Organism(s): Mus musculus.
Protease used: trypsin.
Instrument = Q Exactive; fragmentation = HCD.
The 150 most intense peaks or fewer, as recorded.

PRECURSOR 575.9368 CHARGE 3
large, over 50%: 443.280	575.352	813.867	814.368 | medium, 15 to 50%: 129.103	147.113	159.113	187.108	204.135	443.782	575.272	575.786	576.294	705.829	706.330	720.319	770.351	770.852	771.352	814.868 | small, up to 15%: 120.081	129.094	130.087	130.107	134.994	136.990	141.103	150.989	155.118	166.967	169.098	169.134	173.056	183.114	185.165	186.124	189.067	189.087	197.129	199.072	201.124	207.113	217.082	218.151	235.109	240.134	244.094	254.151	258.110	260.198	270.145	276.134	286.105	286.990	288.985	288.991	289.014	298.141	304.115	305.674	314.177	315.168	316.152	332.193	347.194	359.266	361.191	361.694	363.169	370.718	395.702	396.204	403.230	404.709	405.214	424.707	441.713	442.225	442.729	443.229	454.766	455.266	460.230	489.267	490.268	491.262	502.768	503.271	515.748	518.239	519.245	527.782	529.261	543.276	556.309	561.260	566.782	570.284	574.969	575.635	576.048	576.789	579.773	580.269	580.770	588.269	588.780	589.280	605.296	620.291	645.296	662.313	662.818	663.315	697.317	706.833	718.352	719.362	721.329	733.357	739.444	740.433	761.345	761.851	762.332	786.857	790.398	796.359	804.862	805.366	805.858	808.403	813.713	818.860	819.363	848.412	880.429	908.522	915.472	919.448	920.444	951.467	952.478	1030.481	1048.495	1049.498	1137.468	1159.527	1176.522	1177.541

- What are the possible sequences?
  VSESFQEAKDDSAQGK
Confidence: 0.99
Runners-up: -

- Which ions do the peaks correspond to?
  120.081 → imm F
129.103 → y1-H2O
130.087 → y1-NH3
130.107 → y1-H2O iso1
147.113 → y1
159.113 → a2
169.098 → b2-H2O
186.124 → y2-H2O
187.108 → b2
189.087 → int. SE-CO
199.072 → int. SE-H2O
204.135 → y2
207.113 → int. SF-CO
217.082 → int. SE
235.109 → int. SF
258.110 → int. QE
276.134 → int. FQ
286.105 → int. SES-H2O
298.141 → b3-H2O
304.115 → int. SES
315.168 → y3-NH3
316.152 → b3
332.193 → y3
363.169 → int. SFQ
403.230 → y4
424.707 → y8(2+)
460.230 → y9(2+)
490.268 → y5
515.748 → y10-H2O(2+)
561.260 → b10(2+)
579.773 → y11-H2O(2+)
580.269 → y11-NH3(2+)
580.770 → y11-NH3(2+) iso1
588.269 → y6-NH3
588.780 → y11(2+)
589.280 → y11(2+) iso1
605.296 → y6
662.313 → y12(2+)
662.818 → y12(2+) iso1
663.315 → y12(2+) iso2
697.317 → y13-NH3(2+)
705.829 → y13(2+)
706.330 → y13(2+) iso1
706.833 → y13(2+) iso2
720.319 → y7
761.345 → y14-H2O(2+)
761.851 → y14-H2O(2+) iso1
770.351 → y14(2+)
770.852 → y14(2+) iso1
771.352 → y14(2+) iso2
804.862 → y15-H2O(2+)
805.366 → y15-H2O(2+) iso1
813.867 → y15(2+)
814.368 → y15(2+) iso1
814.868 → y15(2+) iso2
848.412 → y8
919.448 → y9
920.444 → y9 iso1
1030.481 → y10-H2O
1048.495 → y10
1049.498 → y10 iso1
1159.527 → y11-NH3

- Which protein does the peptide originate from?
  Transcription factor A, mitochondrial (Tfam, P40630), residues 165 to 180.

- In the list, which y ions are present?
  y1, y2, y3, y4, y5, y6, y7, y8, y9, y10, y11, y12, y13, y14 and y15.